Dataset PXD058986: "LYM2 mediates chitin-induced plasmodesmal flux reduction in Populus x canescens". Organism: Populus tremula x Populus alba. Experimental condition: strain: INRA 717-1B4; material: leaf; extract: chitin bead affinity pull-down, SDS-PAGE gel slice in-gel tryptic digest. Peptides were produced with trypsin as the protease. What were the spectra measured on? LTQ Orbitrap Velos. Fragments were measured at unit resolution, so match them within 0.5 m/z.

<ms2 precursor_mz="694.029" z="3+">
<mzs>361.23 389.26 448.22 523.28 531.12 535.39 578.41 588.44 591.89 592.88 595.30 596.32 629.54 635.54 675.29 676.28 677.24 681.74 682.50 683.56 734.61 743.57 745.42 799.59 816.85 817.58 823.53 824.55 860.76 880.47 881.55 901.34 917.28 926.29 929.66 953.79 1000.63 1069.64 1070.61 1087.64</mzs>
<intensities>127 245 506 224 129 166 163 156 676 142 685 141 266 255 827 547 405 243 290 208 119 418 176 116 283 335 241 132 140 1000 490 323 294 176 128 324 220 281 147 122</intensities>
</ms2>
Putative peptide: ASAPNFLDLASIGDLFSVSR, probability 99%
Modified residues: none
Chemical formula: C93H146N24O30
Calculated monoisotopic mass: 2079.0637 Da
Intensity explained: 60%
Bond coverage: 11 of 19
Labelled peaks:
361.23,y3
448.22,y4
595.30,y5
823.53,y7
880.47,y8
926.29,y17++
588.44,b6
929.66,b9
1000.63,b10
1087.64,b11
629.54,b13++
743.57,b15++
816.85,b16++
860.76,b17++
953.79,b19++
578.41,y5-NH3
1069.64,b11-H2O
535.39,b11-H2O++
591.89,b12-H2O++
734.61,b15-H2O++
596.32,y5 isotope
824.55,y7 isotope
881.55,y8 isotope
1070.61,b11-H2O isotope